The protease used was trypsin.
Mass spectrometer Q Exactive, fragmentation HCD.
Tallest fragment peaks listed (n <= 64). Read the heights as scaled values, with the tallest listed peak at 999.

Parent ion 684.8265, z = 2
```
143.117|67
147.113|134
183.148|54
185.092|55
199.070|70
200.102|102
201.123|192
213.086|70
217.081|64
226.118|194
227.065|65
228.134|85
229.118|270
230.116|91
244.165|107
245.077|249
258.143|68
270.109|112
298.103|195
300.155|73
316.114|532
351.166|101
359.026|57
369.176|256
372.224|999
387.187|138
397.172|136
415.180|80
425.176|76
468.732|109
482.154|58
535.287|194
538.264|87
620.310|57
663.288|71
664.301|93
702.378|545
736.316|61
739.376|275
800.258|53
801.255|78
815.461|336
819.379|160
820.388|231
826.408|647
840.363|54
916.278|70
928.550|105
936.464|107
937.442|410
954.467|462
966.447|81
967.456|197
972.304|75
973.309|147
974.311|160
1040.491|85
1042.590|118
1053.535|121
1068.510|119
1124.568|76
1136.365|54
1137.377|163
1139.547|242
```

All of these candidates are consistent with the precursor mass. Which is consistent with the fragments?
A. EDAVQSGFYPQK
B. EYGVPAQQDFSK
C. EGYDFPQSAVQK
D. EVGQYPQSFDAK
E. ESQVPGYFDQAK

A - EDAVQSGFYPQK. Tally of matched b and y ions: 11 for A, 2 for B, 2 for C, 3 for D and 3 for E.

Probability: 0.99
Fragment assignments:
147.113 → y1
372.224 → y3
535.287 → y4
739.376 → y6
826.408 → y7
954.467 → y8
1053.535 → y9
1124.568 → y10
245.077 → b2
316.114 → b3
415.180 → b4
258.143 → y2-NH3
936.464 → y8-H2O
937.442 → y8-NH3
468.732 → y8-H2O++
227.065 → b2-H2O
298.103 → b3-H2O
397.172 → b4-H2O
217.081 → a2
387.187 → a4
226.118 → int(PQ)
228.134 → int(VQ)
Probably mixed in: GAAQNIIPASTGAAK [z=2] - b3 200.102, y8 702.378, y9 815.461, y10 928.550, y11 1042.590